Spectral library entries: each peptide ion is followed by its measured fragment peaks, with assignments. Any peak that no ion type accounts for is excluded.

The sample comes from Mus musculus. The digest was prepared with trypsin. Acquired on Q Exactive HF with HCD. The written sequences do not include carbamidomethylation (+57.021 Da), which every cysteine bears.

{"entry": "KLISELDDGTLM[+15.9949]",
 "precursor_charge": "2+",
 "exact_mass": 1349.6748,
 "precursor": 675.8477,
 "productMz": [1185.641, 1167.625, 1072.552, 1054.544, 971.504, 914.485, 799.456, 684.428, 571.347, 419.196, 355.270, 337.260, 279.138, 242.187, 215.139, 166.054],
 "ab": [11, 12, 24, 17, 6, 5, 7, 8, 7, 5, 10, 5, 40, 4, 8, 100],
 "label": ["b11", "b11-H2O", "b10", "b10-H2O", "b9", "b8", "b7", "b6", "b5", "y4-H2O", "b3", "b3-H2O", "y2", "b2", "y2-CH4SO", "y1"]}
ID confidence: 99%

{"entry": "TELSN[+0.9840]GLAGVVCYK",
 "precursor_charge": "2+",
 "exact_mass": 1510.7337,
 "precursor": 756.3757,
 "productMz": [1281.646, 1168.568, 1150.561, 1081.539, 966.514, 909.483, 796.405, 725.366, 569.277, 470.208, 431.214, 413.203, 373.172, 344.182, 310.177, 231.098, 203.103, 201.124, 173.129, 147.113],
 "ab": [13, 35, 6, 33, 20, 7, 32, 26, 19, 23, 6, 4, 6, 11, 10, 100, 40, 9, 7, 10],
 "label": ["y12", "y11", "y11-H2O", "y10", "y9", "y8", "y7", "y6", "y4", "y3", "b4", "b4-H2O", "LSN[+0.9840]G internal", "b3", "y2", "b2", "a2", "LS internal", "LS-CO internal", "y1"]}
ID confidence: 99%

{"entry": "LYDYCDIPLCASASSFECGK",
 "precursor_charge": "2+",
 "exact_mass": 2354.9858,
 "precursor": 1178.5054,
 "productMz": [1801.744, 1641.735, 1526.704, 1413.615, 1395.591, 1203.474, 1043.446, 972.408, 943.388, 915.390, 885.376, 830.303, 814.340, 727.309, 554.156, 552.213, 493.208, 439.130, 392.182, 364.164, 279.098, 277.155, 276.065, 249.160],
 "ab": [5, 4, 6, 100, 5, 10, 7, 7, 5, 4, 6, 12, 8, 9, 8, 5, 4, 12, 17, 3, 5, 5, 8, 6],
 "label": ["y16", "y15", "y14", "y13", "y13-H2O", "y11", "y10", "y9", "b7", "a7", "y8", "b6", "y7", "y6", "DYCD internal", "YCDI internal", "y4", "DYC internal", "b3", "y3", "YD internal", "b2", "CD internal", "a2"]}
ID confidence: 99%

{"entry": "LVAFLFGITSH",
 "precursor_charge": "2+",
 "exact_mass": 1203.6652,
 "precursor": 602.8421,
 "productMz": [992.522, 921.484, 774.418, 661.331, 514.264, 457.242, 431.266, 403.271, 344.157, 332.197, 318.182, 284.197, 261.160, 243.109, 233.165, 225.098, 219.113, 213.160, 191.118, 185.165, 156.077],
 "ab": [33, 11, 22, 42, 31, 10, 9, 8, 36, 16, 9, 28, 7, 22, 10, 7, 17, 65, 10, 100, 40],
 "label": ["y9", "y8", "y7", "y6", "y5", "y4", "b4", "a4", "y3", "AFL internal", "VAF internal", "b3", "FL internal", "y2", "FL-CO internal", "y2-H2O", "AF internal", "b2", "AF-CO internal", "a2", "y1"]}
ID confidence: 99%